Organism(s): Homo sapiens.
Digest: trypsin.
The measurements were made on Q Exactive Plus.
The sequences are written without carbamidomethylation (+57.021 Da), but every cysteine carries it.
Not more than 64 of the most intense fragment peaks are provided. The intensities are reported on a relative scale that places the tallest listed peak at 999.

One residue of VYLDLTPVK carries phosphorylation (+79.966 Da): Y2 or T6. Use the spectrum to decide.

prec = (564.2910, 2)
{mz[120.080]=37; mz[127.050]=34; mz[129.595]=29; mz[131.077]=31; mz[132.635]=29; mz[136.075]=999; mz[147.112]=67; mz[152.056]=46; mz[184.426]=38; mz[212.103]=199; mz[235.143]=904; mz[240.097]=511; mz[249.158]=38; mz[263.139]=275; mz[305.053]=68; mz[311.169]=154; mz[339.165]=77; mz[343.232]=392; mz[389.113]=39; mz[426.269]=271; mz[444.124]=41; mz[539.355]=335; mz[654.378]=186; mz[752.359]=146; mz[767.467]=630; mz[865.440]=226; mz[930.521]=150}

Position of the modification: T6. Written out: VYLDLT(ph)PVK. Looking at b2 at 263.139, y6 at 752.359 and y7 at 865.440, the match is with T6, not with Y2.

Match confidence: 0.99
Explained peaks: imm. Y = 136.075; a2 = 235.143; y7-H3PO4 = 767.467; y3 = 343.232; y5-H3PO4 = 539.355; b2 = 263.139; y4-H3PO4 = 426.269; y7 = 865.440; y6-H3PO4 = 654.378; y8-H3PO4 = 930.521; y6 = 752.359; y1 = 147.112